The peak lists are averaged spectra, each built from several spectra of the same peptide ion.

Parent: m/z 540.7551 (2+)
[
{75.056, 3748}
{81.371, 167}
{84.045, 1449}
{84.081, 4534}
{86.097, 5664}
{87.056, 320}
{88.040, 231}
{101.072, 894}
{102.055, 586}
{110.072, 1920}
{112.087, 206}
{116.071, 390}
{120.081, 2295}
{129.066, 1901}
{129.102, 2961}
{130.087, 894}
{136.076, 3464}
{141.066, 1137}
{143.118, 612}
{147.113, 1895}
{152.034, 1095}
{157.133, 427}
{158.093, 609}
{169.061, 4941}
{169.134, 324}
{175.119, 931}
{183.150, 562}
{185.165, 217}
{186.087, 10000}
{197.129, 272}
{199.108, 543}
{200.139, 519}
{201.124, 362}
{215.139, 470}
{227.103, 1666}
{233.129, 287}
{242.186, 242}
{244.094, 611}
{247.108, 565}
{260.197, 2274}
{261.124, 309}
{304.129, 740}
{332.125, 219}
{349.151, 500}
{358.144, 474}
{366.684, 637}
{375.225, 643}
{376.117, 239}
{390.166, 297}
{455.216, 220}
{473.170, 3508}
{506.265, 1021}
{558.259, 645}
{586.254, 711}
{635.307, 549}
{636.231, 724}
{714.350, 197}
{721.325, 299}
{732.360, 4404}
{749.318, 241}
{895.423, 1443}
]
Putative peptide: GQYPEMDIK - 0.99
Modifications: none; Calculated monoisotopic mass: 1079.4957 Da; Bond coverage: 7 of 8
Identified fragments: {"imm. E-18": 84.045, "imm. K-17": 84.081, "imm. L/I": 86.097, "imm. D": 88.040, "imm. Q": 101.072, "imm. E": 102.055, "y1-18": 129.102, "y1-17": 130.087, "imm. Y": 136.076, "y1": 147.113, "a2": 158.093, "b2-17": 169.061, "b2": 186.087, "internal-PE-28": 199.108, "internal-PE": 227.103, "internal-YP-28": 233.129, "y2-18": 242.186, "y2": 260.197, "internal-YP": 261.124, "b3-17": 332.125, "b3": 349.151, "internal-PEM": 358.144, "y6^2+": 366.684, "y3": 375.225, "internal-EMD": 376.117, "internal-YPE": 390.166, "internal-PEMD": 473.170, "y4": 506.265, "internal-PEMDI": 586.254, "y5": 635.307, "y6-18": 714.350, "y6": 732.360, "y7": 895.423}

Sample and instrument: The sample was obtained from Escherichia coli. The peptide ions were fragmented by HCD.